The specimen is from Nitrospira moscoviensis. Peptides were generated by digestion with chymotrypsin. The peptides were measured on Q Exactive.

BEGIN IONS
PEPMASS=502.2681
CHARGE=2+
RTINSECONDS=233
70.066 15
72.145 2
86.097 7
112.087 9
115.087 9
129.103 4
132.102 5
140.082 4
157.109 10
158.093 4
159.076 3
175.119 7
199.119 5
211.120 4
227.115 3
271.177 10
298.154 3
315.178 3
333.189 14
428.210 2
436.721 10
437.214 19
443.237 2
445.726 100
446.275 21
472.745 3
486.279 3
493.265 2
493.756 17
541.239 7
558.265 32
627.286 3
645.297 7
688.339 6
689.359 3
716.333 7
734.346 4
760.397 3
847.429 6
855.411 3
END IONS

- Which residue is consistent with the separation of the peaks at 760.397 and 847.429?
  Between the peaks lies a gap of 87.032, matching serine (S), for which the residue mass is 87.032.

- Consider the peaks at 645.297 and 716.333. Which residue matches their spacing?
  Subtraction gives 71.036, which matches the residue mass of alanine (A) (71.037).

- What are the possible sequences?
  RSAAGDSARL
Reliability: firm, 99%

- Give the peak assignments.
  132.102 y(1), 446.275 y(4), 689.359 y(7), 760.397 y(8), 847.429 y(9), 315.178 b(3), 443.237 b(5), 558.265 b(6), 645.297 b(7), 716.333 b(8), 436.721 b(9)++, 271.177 y(2)-NH3, 227.115 b(2)-NH3, 298.154 b(3)-NH3, 541.239 b(6)-NH3, 627.286 b(7)-H2O, 855.411 b(9)-NH3, 428.210 b(9)-NH3++, 688.339 a(8), 493.265 precursor-H2O++, 493.756 precursor-NH3++, 159.076 SA internal, 86.097 imm L/I, 112.087 imm R-NH3

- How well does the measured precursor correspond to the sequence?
  Error in ppm: +1.0 (calculated m/z 502.2676).